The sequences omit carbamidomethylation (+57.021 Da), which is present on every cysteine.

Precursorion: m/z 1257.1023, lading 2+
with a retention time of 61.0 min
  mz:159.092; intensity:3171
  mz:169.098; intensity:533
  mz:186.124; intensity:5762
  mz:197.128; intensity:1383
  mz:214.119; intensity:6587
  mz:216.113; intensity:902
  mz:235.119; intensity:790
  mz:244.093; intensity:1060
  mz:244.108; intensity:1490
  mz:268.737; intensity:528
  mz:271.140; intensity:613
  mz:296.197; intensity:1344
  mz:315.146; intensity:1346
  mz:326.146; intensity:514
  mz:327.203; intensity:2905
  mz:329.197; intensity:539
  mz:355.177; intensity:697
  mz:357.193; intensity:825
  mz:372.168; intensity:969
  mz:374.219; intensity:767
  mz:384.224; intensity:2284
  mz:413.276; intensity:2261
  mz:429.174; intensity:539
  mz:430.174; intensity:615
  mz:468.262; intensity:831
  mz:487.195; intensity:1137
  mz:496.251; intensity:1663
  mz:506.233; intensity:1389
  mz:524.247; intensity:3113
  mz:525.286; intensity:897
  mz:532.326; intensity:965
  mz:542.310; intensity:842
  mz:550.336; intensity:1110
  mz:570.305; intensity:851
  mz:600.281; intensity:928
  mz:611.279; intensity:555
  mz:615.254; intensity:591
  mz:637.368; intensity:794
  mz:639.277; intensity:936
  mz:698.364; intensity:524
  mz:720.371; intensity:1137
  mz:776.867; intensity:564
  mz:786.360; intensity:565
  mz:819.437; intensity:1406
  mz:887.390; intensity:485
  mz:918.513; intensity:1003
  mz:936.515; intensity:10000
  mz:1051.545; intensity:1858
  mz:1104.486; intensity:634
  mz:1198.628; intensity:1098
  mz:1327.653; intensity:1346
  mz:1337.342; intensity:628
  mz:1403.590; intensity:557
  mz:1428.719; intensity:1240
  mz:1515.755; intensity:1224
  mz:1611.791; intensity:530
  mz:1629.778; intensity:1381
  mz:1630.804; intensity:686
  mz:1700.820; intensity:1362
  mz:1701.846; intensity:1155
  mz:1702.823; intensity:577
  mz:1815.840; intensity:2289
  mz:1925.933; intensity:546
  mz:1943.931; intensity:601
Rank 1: NVLGWQDANSTEFDPTTSHPVVV, confident, 99%
Chemical formula: C111H165N29O38
Mass error: +1.2 ppm
Protein: CTP synthase 1 (CTPS1, P17812)
Protein positions: 412-434
Taxon: Homo sapiens
Identified fragments:
  mz:159.092; intensity:3171; ion:imm. W
  mz:169.098; intensity:533; ion:unknown
  mz:186.124; intensity:5762; ion:a2
  mz:197.128; intensity:1383; ion:int. PV
  mz:214.119; intensity:6587; ion:b2
  mz:216.113; intensity:902; ion:int. GW-CO
  mz:235.119; intensity:790; ion:int. HP
  mz:244.093; intensity:1060; ion:int. QD
  mz:244.108; intensity:1490; ion:int. GW
  mz:268.737; intensity:528; ion:unknown
  mz:271.140; intensity:613; ion:unknown
  mz:296.197; intensity:1344; ion:int. PVV
  mz:315.146; intensity:1346; ion:int. WQ
  mz:326.146; intensity:514; ion:int. TSH
  mz:327.203; intensity:2905; ion:b3
  mz:329.197; intensity:539; ion:unknown
  mz:355.177; intensity:697; ion:unknown
  mz:357.193; intensity:825; ion:int. LGW
  mz:372.168; intensity:969; ion:int. GWQ
  mz:374.219; intensity:767; ion:unknown
  mz:384.224; intensity:2284; ion:b4
  mz:413.276; intensity:2261; ion:y4
  mz:429.174; intensity:539; ion:int. QDAN
  mz:430.174; intensity:615; ion:int. WQD
  mz:468.262; intensity:831; ion:unknown
  mz:487.195; intensity:1137; ion:int. GWQD
  mz:496.251; intensity:1663; ion:unknown
  mz:506.233; intensity:1389; ion:unknown
  mz:524.247; intensity:3113; ion:int. PTTSH
  mz:525.286; intensity:897; ion:unknown
  mz:532.326; intensity:965; ion:unknown
  mz:542.310; intensity:842; ion:a5
  mz:550.336; intensity:1110; ion:y5
  mz:570.305; intensity:851; ion:b5
  mz:600.281; intensity:928; ion:unknown
  mz:611.279; intensity:555; ion:unknown
  mz:615.254; intensity:591; ion:unknown
  mz:637.368; intensity:794; ion:y6
  mz:639.277; intensity:936; ion:unknown
  mz:698.364; intensity:524; ion:b6
  mz:720.371; intensity:1137; ion:unknown
  mz:776.867; intensity:564; ion:unknown
  mz:786.360; intensity:565; ion:unknown
  mz:819.437; intensity:1406; ion:unknown
  mz:887.390; intensity:485; ion:unknown
  mz:918.513; intensity:1003; ion:y9-H2O
  mz:936.515; intensity:10000; ion:y9
  mz:1051.545; intensity:1858; ion:y10
  mz:1104.486; intensity:634; ion:unknown
  mz:1198.628; intensity:1098; ion:y11
  mz:1327.653; intensity:1346; ion:y12
  mz:1337.342; intensity:628; ion:unknown
  mz:1403.590; intensity:557; ion:unknown
  mz:1428.719; intensity:1240; ion:y13
  mz:1515.755; intensity:1224; ion:y14
  mz:1611.791; intensity:530; ion:unknown
  mz:1629.778; intensity:1381; ion:y15
  mz:1630.804; intensity:686; ion:unknown
  mz:1700.820; intensity:1362; ion:y16
  mz:1701.846; intensity:1155; ion:unknown
  mz:1702.823; intensity:577; ion:unknown
  mz:1815.840; intensity:2289; ion:y17
  mz:1925.933; intensity:546; ion:unknown
  mz:1943.931; intensity:601; ion:unknown

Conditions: In terms of species, the sample is from Homo sapiens. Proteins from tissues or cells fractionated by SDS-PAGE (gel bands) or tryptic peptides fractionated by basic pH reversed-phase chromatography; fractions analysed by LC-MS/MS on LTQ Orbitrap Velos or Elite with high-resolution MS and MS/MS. Fragmentation type: HCD.